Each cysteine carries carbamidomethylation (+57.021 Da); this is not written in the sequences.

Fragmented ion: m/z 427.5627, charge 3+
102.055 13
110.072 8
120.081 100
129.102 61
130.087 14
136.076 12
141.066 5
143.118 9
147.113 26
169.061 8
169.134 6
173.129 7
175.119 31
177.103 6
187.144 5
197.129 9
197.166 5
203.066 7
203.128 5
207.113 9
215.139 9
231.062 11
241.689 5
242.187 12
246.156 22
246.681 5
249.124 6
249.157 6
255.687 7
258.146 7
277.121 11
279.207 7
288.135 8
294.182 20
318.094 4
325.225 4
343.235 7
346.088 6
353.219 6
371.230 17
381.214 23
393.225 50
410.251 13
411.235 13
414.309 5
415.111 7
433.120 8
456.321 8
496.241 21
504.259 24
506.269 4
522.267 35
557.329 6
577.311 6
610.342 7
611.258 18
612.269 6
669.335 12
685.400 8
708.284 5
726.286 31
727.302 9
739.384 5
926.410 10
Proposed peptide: IKITVDDDSFK
Match probability: 99%
Modifications: none
Error: +0.2 ppm
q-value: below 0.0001
Neutral mass: 1279.666 Da
Peaks accounted for: 147.113 [y1+]; 294.182 [y2+]; 381.214 [y3+]; 496.241 [y4+]; 926.410 [y8+]; 242.187 [b2+]; 456.321 [b4+]; 393.225 [b7++]; 129.102 [y1-H2O+]; 130.087 [y1-NH3+]; 708.284 [y6-H2O+]; 169.134 [b3-H2O++]; 187.144 [int. IT-CO]; 197.129 [int. IT-H2O]; 203.066 [int. DS]; 215.139 [int. IT]; 231.062 [int. DD]; 318.094 [int. DDS]; 325.225 [int. KIT-H2O]; 343.235 [int. KIT]; 346.088 [int. DDD]; 433.120 [int. DDDS]; 120.081 [immonium F]

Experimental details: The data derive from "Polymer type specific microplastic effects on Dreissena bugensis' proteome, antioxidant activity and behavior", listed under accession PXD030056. The sample under study is from Dreissena rostriformis bugensis. Quagga mussels (Dreissena bugensis) were exposed for nine days to microplastic particles of polyamide, polyethylene terephthalate, polystyrene or polylactic acid, or to ground mussel shell as a natural particle control. Behaviour, antioxidant enzyme activity and the digestive gland proteome were compared between exposure groups. Digested with trypsin. Run on Q Exactive HF-X.